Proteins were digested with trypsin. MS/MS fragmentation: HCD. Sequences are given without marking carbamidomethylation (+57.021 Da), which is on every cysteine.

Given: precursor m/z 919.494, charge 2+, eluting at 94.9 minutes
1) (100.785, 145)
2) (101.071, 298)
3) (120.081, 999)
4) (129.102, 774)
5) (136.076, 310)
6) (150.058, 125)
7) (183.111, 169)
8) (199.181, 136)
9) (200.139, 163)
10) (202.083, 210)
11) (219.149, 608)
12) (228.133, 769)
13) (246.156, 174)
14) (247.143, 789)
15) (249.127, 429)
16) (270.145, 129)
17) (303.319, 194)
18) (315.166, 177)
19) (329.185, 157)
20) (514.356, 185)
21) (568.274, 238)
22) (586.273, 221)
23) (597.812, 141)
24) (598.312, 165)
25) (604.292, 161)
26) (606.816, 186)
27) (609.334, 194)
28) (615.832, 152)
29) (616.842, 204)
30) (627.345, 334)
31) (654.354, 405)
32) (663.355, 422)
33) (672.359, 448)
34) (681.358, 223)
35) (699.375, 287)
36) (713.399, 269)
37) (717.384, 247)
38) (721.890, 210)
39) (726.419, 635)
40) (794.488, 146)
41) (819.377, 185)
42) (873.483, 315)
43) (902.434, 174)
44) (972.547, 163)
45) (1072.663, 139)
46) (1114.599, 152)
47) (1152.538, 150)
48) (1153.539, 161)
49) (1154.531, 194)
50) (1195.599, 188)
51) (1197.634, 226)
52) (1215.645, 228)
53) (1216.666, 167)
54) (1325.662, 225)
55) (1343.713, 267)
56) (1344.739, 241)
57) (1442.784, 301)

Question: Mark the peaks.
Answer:
y1+	150.058
y2+	249.127
b2+	228.133
b3+	315.166
b6+	604.292
b7+	717.384
b11+	1114.599
b12+	1215.645
b13+	1343.713
b13++	672.359
b14+	1442.784
b14++	721.890
y11-H2O+	1216.666
y11-NH3++	609.334
b7-H2O+	699.375
b12-H2O+	1197.634
b13-H2O++	663.355
a2+	200.139
int PTA	270.145
imm Q	101.071
imm F	120.081

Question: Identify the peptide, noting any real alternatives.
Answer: INSSTTIKPTATQVFVM
Confidence: 0.99

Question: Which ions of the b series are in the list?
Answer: b2, b3, b6, b7, b11, b12, b13 and b14.